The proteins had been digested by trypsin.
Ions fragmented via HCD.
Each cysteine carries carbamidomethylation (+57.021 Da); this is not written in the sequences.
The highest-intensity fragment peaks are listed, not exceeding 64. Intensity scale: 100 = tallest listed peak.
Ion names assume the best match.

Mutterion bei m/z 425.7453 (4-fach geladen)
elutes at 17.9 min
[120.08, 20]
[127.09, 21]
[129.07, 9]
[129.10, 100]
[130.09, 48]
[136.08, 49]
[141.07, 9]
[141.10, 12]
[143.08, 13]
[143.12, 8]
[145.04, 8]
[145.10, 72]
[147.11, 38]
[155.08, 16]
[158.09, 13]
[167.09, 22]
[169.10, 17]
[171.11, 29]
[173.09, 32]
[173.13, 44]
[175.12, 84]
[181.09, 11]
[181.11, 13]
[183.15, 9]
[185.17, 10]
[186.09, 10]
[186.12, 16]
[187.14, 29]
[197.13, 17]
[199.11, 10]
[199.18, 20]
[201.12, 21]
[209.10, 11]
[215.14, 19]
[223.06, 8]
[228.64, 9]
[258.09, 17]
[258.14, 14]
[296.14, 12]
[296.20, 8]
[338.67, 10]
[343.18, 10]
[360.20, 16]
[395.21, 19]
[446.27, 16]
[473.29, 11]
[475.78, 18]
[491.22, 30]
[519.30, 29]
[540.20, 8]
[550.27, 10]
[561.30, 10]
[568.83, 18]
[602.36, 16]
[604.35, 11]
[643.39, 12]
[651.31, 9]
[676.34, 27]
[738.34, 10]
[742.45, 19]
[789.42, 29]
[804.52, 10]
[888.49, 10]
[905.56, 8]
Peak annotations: 147.11 [y1], 561.30 [y5], 199.11 [b2], 129.10 [y1-H2O], 130.09 [y1-NH3], 258.14 [y2-NH3], 181.09 [b2-H2O], 519.30 [b6-H2O], 171.11 [a2]
Peptide call: PTAGPLRPIVHGQTQK
Match confidence: 0.25
Other candidates: anything else (0.75)